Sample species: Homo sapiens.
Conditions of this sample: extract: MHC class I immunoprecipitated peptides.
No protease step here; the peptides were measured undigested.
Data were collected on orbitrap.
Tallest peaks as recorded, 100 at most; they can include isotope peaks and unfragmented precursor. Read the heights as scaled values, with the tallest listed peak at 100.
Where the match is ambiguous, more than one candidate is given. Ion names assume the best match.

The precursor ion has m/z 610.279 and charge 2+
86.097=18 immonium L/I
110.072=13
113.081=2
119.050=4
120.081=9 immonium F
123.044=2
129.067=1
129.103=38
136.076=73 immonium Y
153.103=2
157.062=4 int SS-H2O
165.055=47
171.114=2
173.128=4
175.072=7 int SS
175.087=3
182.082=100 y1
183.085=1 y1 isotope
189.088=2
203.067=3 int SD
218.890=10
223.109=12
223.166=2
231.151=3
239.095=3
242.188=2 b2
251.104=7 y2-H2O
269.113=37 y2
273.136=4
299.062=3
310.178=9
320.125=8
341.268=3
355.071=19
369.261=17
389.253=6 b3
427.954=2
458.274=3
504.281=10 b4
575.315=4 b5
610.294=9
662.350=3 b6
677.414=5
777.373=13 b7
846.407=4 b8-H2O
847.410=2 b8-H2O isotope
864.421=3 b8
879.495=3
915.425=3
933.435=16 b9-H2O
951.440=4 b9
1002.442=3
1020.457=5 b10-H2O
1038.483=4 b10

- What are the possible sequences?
  KLFDASDSSSY (0.99)

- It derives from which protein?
  Renin (REN, P00797), residues 128 to 138.

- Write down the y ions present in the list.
  y1 and y2.

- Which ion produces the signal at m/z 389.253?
  The peak at m/z 389.253 is assigned to b3, which represents the first 3 residues (KLF), charge 1+.

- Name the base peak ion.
  The signal at m/z 182.082 corresponds to y1, namely the last residue (Y), charge 1+.